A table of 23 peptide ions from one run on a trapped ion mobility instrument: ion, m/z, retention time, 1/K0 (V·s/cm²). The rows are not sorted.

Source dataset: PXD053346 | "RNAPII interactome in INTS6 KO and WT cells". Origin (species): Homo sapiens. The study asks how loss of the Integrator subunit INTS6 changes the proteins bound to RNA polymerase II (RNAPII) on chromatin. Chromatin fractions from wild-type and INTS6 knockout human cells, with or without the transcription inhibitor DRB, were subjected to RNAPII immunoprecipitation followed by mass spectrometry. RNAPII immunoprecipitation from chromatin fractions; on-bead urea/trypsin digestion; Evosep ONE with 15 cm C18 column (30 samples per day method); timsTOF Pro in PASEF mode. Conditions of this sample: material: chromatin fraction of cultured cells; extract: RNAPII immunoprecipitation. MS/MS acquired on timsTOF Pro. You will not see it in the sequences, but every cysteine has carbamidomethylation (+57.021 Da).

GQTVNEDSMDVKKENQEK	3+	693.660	8.6	0.894
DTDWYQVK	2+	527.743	21.1	0.822
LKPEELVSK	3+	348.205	14.4	0.673
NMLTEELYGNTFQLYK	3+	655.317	38.6	0.906
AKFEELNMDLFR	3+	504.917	31.6	0.784
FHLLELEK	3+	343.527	25.3	0.726
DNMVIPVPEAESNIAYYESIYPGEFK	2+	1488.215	42.5	1.372
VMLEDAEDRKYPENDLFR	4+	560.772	24.3	0.850
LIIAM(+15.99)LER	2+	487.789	26.7	0.819
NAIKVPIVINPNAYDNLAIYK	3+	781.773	36.3	0.914
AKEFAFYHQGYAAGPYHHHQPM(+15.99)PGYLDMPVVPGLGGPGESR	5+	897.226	27.8	1.019
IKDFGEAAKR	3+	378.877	8.0	0.724
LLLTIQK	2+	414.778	23.8	0.764
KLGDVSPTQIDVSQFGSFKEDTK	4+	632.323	28.0	0.892
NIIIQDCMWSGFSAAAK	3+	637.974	36.4	0.882
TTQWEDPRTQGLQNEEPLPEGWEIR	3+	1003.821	31.5	0.985
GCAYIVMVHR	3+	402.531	18.9	0.724
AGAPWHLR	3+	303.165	16.5	0.666
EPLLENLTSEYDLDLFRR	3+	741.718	41.6	0.943
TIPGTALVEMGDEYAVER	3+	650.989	34.3	0.909
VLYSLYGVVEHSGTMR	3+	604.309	29.7	0.876
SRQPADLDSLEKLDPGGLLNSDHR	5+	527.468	29.3	0.846
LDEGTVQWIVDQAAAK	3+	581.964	38.1	0.835